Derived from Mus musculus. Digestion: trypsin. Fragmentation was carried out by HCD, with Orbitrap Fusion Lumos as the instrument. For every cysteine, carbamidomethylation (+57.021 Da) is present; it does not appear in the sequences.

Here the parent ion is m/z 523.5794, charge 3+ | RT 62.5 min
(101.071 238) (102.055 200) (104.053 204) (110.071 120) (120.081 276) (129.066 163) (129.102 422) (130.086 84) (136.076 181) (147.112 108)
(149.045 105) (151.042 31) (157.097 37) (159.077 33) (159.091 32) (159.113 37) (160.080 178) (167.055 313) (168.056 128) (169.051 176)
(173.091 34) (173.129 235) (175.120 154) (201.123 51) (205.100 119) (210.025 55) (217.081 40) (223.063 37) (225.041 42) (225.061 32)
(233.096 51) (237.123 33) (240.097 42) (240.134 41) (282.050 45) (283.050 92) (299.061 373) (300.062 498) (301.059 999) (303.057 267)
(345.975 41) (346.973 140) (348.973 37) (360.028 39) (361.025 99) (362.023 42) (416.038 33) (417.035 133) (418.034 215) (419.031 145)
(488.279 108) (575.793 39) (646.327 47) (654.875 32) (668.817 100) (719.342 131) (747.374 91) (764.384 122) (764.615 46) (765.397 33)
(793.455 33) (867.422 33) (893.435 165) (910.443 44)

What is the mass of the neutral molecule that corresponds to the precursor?
A neutral mass of 1567.716 Da follows from (m/z − 1.00728) × 3.

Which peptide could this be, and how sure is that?
MTGEEKEFEAIER (prob. 0.99)

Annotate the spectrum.
102.06 [Imm-E]; 104.05 [Imm-M]; 120.08 [Imm-F]; 175.12 [y1+]; 205.10 [a2+]; 233.10 [b2+]; 488.28 [y4+]; 575.79 [y9++]; 668.82 [y11++]; 719.34 [y12++]; 747.37 [y6-NH3+]; 764.38 [y6+]; 893.44 [y7+]

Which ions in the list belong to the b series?
b2.